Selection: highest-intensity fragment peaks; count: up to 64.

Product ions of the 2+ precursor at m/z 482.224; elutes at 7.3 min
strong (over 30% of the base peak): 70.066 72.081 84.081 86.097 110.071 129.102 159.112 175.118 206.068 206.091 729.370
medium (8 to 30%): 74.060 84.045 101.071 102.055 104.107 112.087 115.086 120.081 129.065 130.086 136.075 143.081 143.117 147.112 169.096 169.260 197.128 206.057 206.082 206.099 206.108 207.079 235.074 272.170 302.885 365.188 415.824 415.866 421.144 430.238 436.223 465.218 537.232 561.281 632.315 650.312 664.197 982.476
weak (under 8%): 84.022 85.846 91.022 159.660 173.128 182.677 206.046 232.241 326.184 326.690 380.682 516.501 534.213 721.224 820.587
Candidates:
1) M(ox)SPAMSPAR, 0.98
Modifications: oxidation on M1; Bonds covered: 5 of 8; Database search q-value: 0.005; Protein match: Titin (Ttn, A2ASS6); Species: Mus musculus; Stretches of unproven order: M1-S2, S6-A8
Annotation: immonium P 70.066, y_1 175.118, y_7 729.370, a_2 207.079, y_5 561.281, y_6 632.315, immonium R-17 112.087, y_7^2+ 365.188, b_2 235.074, y_4 430.238, y_3-17 326.184

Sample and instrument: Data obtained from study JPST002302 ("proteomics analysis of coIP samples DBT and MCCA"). Sample species: Mus musculus. Conditions of this sample: genotype: wild type; treatment: anti-MCCA antibody pull-down. The sample was digested using trypsin. Instrument: Q Exactive, HCD.